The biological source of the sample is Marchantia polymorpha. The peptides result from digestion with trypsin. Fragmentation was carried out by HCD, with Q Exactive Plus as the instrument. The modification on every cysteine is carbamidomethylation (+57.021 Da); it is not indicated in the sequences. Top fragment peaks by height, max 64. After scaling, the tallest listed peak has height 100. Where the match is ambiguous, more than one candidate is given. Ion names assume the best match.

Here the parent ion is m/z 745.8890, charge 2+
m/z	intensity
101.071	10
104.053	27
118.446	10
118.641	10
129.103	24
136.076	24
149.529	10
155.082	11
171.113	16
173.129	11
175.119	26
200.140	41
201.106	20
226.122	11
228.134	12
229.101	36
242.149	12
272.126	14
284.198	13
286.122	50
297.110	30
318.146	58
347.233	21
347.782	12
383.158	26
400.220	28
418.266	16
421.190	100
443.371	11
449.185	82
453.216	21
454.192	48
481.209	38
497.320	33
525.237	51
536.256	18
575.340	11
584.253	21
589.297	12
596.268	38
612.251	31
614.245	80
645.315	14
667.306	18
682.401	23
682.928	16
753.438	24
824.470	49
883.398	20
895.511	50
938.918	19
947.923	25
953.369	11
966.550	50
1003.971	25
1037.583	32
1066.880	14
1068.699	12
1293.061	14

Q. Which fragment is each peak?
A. y4 = 497.320; y6 = 682.401; y7 = 753.438; y8 = 824.470; y9 = 895.511; y10 = 966.550; y11 = 1037.583; b4 = 383.158; b5 = 454.192; b6 = 525.237; b7 = 596.268; b8 = 667.306; y1-18 = 129.103; a2 = 155.082; AAE internal = 272.126; Q immonium = 101.071

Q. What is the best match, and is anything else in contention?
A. (pyro)-QAAEAAAAAAGQPRPK [secure]

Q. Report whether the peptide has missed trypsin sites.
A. Missed sites: 0.